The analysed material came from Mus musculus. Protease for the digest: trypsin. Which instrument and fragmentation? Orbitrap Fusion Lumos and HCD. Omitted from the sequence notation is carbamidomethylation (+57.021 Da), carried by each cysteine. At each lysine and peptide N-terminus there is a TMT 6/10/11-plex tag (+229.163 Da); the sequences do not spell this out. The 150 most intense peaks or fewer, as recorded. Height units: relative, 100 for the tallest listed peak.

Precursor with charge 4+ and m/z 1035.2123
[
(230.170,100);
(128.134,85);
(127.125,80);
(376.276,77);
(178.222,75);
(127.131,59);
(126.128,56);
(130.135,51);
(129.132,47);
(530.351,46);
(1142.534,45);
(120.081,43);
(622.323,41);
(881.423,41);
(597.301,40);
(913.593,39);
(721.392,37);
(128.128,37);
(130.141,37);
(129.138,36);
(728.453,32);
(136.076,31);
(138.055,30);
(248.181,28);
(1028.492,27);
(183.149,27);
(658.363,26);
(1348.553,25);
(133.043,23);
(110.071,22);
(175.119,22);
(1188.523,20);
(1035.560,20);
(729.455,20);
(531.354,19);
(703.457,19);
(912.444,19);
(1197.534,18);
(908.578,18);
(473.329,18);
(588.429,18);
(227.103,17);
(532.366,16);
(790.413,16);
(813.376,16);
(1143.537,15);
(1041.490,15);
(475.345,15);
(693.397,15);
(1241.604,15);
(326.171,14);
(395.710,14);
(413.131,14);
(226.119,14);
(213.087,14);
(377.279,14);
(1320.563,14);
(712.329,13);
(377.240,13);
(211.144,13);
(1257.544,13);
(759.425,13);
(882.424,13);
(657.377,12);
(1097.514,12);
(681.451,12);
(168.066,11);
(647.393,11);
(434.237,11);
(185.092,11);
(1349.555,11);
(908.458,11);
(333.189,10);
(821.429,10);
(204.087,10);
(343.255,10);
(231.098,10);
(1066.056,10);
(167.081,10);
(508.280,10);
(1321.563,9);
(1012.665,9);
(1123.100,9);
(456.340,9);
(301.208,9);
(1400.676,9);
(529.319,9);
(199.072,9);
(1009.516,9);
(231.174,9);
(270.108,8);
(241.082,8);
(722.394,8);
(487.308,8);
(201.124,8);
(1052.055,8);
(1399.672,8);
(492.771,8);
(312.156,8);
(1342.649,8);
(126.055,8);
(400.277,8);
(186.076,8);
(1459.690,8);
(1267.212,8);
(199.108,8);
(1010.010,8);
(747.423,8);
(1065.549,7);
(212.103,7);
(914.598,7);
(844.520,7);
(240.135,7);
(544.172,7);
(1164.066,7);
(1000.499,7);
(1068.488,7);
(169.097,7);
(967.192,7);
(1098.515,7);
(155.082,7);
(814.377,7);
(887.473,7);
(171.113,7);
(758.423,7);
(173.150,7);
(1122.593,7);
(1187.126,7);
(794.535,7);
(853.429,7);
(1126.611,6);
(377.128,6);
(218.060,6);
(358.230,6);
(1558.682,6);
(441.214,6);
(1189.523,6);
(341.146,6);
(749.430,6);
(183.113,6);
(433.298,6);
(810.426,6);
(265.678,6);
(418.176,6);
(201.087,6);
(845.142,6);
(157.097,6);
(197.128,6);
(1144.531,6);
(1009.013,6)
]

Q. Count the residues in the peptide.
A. Peptide length = 35 residues.

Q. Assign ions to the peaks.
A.
120.081: immonium F
126.128: tag reporter
127.125: tag reporter
127.131: tag reporter
128.128: tag reporter
128.134: tag reporter
129.132: tag reporter
129.138: tag reporter
130.135: tag reporter
130.141: tag reporter
133.043: immonium C(cam)
136.076: immonium Y
175.119: y_1
230.170: intact tag
231.174: intact tag+i
333.189: y_3
377.240: b_1
434.237: y_4
508.280: b_2
597.301: y_5
622.323: b_3
693.397: a_4
712.329: y_6
721.392: b_4
722.394: b_4+i
813.376: y_7
814.377: y_7+i
853.429: a_5
881.423: b_5
882.424: b_5+i
912.444: y_8
1000.499: a_6
1028.492: b_6
1041.490: y_9
1142.534: y_10
1143.537: y_10+i
1144.531: y_10+2i
1188.523: b_7
1189.523: b_7+i
1241.604: y_11
1320.563: a_8
1321.563: a_8+i
1342.649: y_12
1348.553: b_8
1349.555: b_8+i
1399.672: y_13
1400.676: y_13+i
1558.682: b_10

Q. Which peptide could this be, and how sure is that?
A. FMNVCFCCPIGQGYGLTESCGAGTVTEVTDYTTGR - high

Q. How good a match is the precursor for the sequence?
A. The calculated m/z is 1035.2135, so the error is -1.2 ppm.

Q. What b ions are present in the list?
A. b1, b2, b3, b4, b5, b6, b7, b8 and b10.

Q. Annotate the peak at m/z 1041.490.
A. Peak m/z 1041.490 -> y_9: the last 9 residues (EVTDYTTGR), charge 1+.

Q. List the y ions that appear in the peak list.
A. y1, y3, y4, y5, y6, y7, y8, y9, y10, y11, y12 and y13.